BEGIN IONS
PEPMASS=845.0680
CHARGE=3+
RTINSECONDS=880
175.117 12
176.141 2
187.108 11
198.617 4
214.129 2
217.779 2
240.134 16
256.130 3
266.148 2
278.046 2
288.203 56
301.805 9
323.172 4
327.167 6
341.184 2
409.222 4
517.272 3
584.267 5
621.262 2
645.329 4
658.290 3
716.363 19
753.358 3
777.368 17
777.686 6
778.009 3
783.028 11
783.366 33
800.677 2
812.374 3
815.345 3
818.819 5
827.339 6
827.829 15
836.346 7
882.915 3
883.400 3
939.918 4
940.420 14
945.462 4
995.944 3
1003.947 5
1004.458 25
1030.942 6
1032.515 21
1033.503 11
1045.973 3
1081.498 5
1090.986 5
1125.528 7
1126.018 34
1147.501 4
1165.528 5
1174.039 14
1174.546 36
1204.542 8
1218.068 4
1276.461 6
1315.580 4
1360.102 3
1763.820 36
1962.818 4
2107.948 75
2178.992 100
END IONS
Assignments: 175.12 (y1 +R); 288.20 (y2 +I); 517.27 (y4 +ND); 645.33 (y5 +Q); 323.17 (y5++); 716.36 (y6 +A); 945.46 (y8 +TQ); 1032.52 (y9 +S); 1204.54 (y11 +GD); 1763.82 (y16); 939.92 (y17++ +D); 1003.95 (y18++ +Q); 2107.95 (y19 +T); 2178.99 (y20 +A); 1125.53 (y21++ +A); 1174.04 (y22++ +P); 783.03 (y22+++); 187.11 (b2 +VS); 1045.97 (y19-NH3++); 1081.50 (y20-NH3++); 1165.53 (y22-NH3++); 266.15 (b3-H2O); 240.13 (internal-PAA); 256.13 (internal-SPA); 327.17 (internal-SPAA); 584.27 (internal-PAATQD); 1174.55 (y22++ isotope)
Assignment: VSPAATQDSSRQTGDSTQAQNDIR
Confidence: 0.99
Also possible: none
Calculated monoisotopic mass: 2532.1800 Da
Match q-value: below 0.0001
From protein: Uncharacterized protein (SMACR_05340, A0A8S8ZSR6)
Protein positions: 263-286
Organism: Sordaria macrospora
Observed mass: 2532.182 Da
Residues the ladder does not order: V1-S2, S9-T13, G14-D15, T17-Q18, N21-D22

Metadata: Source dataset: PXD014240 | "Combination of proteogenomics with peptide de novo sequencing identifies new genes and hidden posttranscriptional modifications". The biological material was derived from Sordaria macrospora. Sample conditions: strain: R19027 (wild type); genotype: wild type; genome: PRJNA391581; material: mycelium; time: 7 days; medium: BMM liquid medium; method: trypsin digestion, pH 8. The proteins underwent trypsin digestion.